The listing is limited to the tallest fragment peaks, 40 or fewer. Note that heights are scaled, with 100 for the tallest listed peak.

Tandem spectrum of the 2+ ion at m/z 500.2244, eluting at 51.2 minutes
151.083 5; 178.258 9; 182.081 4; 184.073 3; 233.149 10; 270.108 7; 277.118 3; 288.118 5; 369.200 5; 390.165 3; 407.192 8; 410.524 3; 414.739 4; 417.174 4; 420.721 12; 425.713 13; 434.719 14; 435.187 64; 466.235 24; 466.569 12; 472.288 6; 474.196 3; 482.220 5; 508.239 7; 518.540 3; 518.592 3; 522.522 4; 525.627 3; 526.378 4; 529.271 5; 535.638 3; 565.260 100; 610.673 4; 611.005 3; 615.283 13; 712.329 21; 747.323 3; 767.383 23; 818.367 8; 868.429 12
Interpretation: GTEFGPGTAY
How sure: 99%
Calculated mass: 998.4345 Da | Explained intensity: 53% | Cleavages seen: 5 of 9 | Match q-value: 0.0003 | Order not fixed by the main ion series: G1-E3, P6-T8
Fragment matches:
y6 565.260
b4 435.187
y7 712.329
b9 818.367
a4 407.192
y5 508.239
b3-H2O 270.108
b3 288.118
y1 182.081
b4-H2O 417.174
b5-H2O 474.196
int(EF) 277.118
b8 747.323

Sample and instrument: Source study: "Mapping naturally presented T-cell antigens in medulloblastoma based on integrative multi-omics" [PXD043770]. The origin of the sample is Homo sapiens. Recorded for this sample: material: brain tumor tissue; clinical group: medulloblastoma; extract: HLA class I immunoprecipitation (W6/32). The peptides were measured without protease digestion. MS/MS on Orbitrap Fusion Lumos, fragmentation by CID.